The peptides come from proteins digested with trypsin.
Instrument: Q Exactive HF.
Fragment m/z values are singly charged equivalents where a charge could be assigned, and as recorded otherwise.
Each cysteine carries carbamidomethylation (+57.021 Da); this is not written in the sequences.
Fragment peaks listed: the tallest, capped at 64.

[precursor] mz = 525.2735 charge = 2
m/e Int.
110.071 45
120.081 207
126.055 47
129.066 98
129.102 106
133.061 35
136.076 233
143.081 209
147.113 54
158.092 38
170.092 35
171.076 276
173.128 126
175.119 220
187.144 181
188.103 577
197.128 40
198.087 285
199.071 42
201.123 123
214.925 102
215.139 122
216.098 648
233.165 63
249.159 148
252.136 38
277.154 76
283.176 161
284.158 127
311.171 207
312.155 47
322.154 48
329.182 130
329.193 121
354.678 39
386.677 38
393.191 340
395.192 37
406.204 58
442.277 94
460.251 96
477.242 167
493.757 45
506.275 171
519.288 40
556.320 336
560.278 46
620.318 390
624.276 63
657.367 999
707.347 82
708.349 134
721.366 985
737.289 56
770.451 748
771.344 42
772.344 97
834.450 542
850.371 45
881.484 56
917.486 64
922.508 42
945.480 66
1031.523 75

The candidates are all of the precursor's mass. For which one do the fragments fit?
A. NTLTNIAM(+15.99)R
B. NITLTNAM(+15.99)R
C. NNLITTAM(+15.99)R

Selected: A, NTLTNIAM(+15.99)R.

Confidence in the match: very strong
Labelled peaks: 175.119 y_1+, 322.154 y_2+, 393.191 y_3+, 506.275 y_4+, 620.318 y_5+, 721.366 y_6+, 834.450 y_7+, 216.098 b_2+, 329.182 b_3+, 158.092 y_1-NH3+, 329.193 y_3-CH4SO+, 442.277 y_4-CH4SO+, 556.320 y_5-CH4SO+, 657.367 y_6-CH4SO+, 770.451 y_7-CH4SO+, 917.486 y_8-H2O+, 198.087 b_2-H2O+, 199.071 b_2-NH3+, 311.171 b_3-H2O+, 312.155 b_3-NH3+, 188.103 a_2+, 187.144 int TL-CO, 197.128 int TL-H2O, 215.139 int TL